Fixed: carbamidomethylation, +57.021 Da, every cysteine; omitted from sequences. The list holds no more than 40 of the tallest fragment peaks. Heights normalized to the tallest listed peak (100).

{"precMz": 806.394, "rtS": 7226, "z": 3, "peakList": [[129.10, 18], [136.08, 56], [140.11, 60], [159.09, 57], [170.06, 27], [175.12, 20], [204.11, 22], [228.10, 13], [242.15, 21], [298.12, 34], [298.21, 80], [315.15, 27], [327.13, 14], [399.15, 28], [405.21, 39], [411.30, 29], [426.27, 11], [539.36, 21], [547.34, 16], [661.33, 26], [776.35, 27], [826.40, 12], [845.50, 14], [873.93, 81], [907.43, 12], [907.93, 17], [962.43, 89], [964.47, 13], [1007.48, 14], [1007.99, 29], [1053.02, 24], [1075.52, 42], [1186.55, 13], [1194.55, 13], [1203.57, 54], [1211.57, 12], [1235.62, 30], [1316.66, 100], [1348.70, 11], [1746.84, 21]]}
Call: no reliable match
Measured neutral mass: 2416.160 Da

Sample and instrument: The study's record names Escherichia coli and Homo sapiens. Sample conditions: strain: A549; material: cells; treatment: no fixation; dose: 1 mM labeling reagent; time: 30 min labeling; medium: Ham's F-12K with 10% FBS. Proteolysis was carried out with trypsin. Fragmentation by HCD; spectra measured on Orbitrap Eclipse.